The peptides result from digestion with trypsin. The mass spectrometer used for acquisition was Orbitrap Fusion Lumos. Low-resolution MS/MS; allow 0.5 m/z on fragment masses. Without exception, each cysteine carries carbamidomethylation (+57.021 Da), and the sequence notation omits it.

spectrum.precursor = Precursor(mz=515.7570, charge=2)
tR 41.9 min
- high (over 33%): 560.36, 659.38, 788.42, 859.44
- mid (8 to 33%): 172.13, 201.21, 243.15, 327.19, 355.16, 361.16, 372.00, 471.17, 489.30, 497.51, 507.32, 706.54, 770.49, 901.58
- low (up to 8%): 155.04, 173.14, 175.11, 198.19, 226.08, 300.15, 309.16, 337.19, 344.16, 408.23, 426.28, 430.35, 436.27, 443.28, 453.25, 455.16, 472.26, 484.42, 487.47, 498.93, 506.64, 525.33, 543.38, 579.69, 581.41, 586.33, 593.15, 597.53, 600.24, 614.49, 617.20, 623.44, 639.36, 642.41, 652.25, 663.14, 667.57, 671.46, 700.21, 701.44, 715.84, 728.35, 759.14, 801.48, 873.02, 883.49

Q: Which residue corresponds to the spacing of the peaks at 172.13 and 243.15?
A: A gap of 71.02 fits alanine (A), residue mass 71.04.

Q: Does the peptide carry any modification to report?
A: No modification to report.

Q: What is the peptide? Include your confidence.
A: GNAEVAQWR
Assignment confidence: 99%
Not ruled out: n/a

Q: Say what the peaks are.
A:
b2-NH3	155.04
b2	172.13
y1	175.11
b3-NH3	226.08
b3	243.15
b4-NH3	355.16
y2	361.16
a5	443.28
b5-H2O	453.25
b5 or y3-H2O	471.17
y3	489.30
b6-NH3	525.33
y4-NH3	543.38
y4	560.36
b7-H2O	652.25
y5	659.38
y6-H2O	770.49
y6	788.42
y7	859.44

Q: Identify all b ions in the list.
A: b2 and b3.